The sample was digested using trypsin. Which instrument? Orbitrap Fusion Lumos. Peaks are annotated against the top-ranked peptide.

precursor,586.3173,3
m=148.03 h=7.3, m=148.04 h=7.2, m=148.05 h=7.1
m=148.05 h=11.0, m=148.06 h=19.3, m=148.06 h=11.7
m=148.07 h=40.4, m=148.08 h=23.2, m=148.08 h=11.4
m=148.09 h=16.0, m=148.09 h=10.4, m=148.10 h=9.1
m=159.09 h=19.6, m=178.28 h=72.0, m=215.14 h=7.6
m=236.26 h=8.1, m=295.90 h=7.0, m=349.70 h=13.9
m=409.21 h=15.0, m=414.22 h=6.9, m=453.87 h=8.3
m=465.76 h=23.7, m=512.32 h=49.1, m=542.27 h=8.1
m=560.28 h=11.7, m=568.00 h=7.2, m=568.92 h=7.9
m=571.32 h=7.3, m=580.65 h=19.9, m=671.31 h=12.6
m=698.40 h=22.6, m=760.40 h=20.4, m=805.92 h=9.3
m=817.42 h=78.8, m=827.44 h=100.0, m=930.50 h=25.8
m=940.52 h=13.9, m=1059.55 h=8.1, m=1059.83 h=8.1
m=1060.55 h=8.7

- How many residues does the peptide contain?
  Peptide length = 14 residues.

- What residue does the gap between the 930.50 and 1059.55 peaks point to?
  The distance between the peaks is 129.05, which fits the residue mass of glutamate (E), 129.04.

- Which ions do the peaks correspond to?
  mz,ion
560.28,y4
760.40,y6
817.42,y7
409.21,y7^2
930.50,y8
465.76,y8^2
1059.55,y9
512.32,b4
698.40,b5
349.70,b5^2
827.44,b6
414.22,b6^2
940.52,b7
805.92,b13^2
542.27,y4-H2O
580.65,precursor-NH3^3
159.09,Imm-W
1060.55,y9 isotope

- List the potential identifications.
  RLELWEIGSLHFEK - near certain

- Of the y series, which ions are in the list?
  y4, y6, y7, y8 and y9.

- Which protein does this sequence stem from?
  1-deoxy-D-xylulose 5-phosphate reductoisomerase (dxr, O31753), residues 285 to 298.

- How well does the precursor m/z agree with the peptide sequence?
  The error is -0.4 ppm relative to the theoretical m/z of 586.3175.